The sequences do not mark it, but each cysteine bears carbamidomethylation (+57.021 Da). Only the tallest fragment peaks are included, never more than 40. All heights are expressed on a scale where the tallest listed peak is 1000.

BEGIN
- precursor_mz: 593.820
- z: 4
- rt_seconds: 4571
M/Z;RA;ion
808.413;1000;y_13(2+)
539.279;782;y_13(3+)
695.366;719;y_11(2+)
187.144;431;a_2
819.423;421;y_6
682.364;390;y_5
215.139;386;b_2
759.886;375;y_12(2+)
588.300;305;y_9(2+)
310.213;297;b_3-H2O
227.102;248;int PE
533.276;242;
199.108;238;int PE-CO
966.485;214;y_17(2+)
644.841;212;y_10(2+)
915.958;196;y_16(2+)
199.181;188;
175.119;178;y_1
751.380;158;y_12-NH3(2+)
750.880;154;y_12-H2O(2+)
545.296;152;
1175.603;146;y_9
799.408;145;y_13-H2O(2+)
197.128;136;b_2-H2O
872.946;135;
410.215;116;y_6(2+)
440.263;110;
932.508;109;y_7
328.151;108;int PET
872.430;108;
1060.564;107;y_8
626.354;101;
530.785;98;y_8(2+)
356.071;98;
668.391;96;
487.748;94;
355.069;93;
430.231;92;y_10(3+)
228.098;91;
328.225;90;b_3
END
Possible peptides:
1) ITILTSGAPETIDQIHHQLER	confident, 99%
PTMs: none | Elemental formula: C103H170N30O34 | Intensity explained: 84% | Bond coverage: 14 of 20 | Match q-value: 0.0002 | Source protein: Acetolactate synthase small subunit (ilvN, A0ABX6EHZ5) | Position in protein: 67-87 | Residues whose order the peaks leave open: I1-T2, S6-A8, H17-E20

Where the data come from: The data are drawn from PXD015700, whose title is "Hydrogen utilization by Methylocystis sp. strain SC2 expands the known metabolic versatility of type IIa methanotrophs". Sampled organism(s): Methylocystis hydrogenophila. Sample conditions: strain: SC2; material: cells. The enzyme used for digestion was trypsin. Source instrument: Q Exactive.